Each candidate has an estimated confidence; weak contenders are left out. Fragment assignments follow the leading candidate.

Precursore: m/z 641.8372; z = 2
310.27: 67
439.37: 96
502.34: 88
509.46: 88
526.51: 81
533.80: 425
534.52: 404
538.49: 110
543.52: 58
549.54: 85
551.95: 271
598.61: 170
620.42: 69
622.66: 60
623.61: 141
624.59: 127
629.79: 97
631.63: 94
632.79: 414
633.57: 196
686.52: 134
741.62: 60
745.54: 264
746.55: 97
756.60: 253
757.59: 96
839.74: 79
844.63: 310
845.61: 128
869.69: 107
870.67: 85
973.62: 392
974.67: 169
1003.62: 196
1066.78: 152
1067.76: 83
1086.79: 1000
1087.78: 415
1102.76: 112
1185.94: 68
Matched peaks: y6 = 745.54 | y7 = 844.63 | y8 = 973.62 | y9 = 1086.79 | y10 = 1185.94 | b3 = 310.27 | b4 = 439.37 | b5 = 538.49 | parent-H2O^2 = 632.79 | y6 isotope = 746.55 | y7 isotope = 845.61 | y8 isotope = 974.67 | y9 isotope = 1087.78
Ranked matches:
1) PVLEVNYYGTK: 99%
Mods: none | Molecular formula: C60H91N13O18 | Monoisotopic mass: 1281.6605 Da | Intensity explained: 48% | Cleavages seen: 5 of 10 | Observed mass: 1281.660 Da | Order not fixed by the main ion series: N6-K11

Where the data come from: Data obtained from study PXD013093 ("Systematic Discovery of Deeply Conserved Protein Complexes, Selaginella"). Species sampled: Selaginella moellendorffii. Sample conditions: run type: fraction series; material: green tissue; extract: native protein extract, size exclusion chromatography; fraction: SEC fraction 26. The proteins had been digested by trypsin. Source instrument: Orbitrap Fusion Lumos. Fragment masses are of low resolution, good to about 0.5 m/z.